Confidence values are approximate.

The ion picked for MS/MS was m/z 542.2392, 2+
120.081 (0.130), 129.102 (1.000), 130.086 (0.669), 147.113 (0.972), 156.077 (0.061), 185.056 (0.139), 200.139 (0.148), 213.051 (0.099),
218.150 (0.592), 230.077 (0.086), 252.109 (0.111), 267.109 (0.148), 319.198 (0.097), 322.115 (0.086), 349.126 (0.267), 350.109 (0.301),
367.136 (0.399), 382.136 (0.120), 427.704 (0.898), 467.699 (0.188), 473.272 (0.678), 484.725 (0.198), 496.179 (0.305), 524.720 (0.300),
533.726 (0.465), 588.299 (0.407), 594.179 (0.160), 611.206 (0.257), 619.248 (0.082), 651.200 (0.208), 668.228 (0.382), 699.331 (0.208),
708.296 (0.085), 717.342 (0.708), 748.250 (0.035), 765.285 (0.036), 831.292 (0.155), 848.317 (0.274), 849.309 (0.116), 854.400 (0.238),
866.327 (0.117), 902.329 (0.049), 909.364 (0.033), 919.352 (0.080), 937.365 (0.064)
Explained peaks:
m/z 129.102: y(1)-H2O
m/z 147.113: y(1)
m/z 427.704: y(8) 2+
m/z 717.342: y(7)
m/z 473.272: y(5)
m/z 130.086: y(1)-NH3
m/z 218.150: y(2)
m/z 533.726: p-NH3 2+
m/z 588.299: y(6)
m/z 367.136: b(3)
m/z 668.228: b(6)
m/z 496.179: b(4)
m/z 350.109: b(3)-NH3
m/z 848.317: b(8)-H2O
m/z 349.126: b(3)-H2O
m/z 611.206: b(5)
m/z 854.400: y(8)
m/z 651.200: b(6)-NH3
m/z 699.331: y(7)-H2O
m/z 484.725: y(9) 2+
m/z 594.179: b(5)-NH3
m/z 200.139: y(2)-H2O
m/z 267.109: int. HE
m/z 382.136: int. HED
m/z 866.327: b(8)
m/z 849.309: b(8)-NH3
m/z 252.109: int. NH
m/z 213.051: b(2)-NH3
m/z 319.198: y(3)
m/z 230.077: b(2)
m/z 919.352: b(9)-H2O
m/z 937.365: b(9)
m/z 765.285: b(7)
m/z 748.250: b(7)-NH3
m/z 909.364: a(9)
Call: DNHEDGPTAK
Assignment confidence: 0.99
Competing matches: -
PTMs: none; Molecular formula: C43H66N14O19; Theoretical neutral mass: 1082.4629 Da; Intensity explained: 90%; Cleavages seen: 9 of 9; From protein: X-ray repair cross-complementing protein 5 (XRCC5, P13010); Residues: 556-565; Species: Homo sapiens; Neutral mass: 1082.464 Da; Peptide ends: one end was not made by the enzyme

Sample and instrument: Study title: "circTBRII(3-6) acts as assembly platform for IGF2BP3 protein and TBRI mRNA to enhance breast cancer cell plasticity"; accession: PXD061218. organism=Homo sapiens. Digestion was done with trypsin. Spectra were acquired by HCD fragmentation; the instrument was Orbitrap Exploris 480.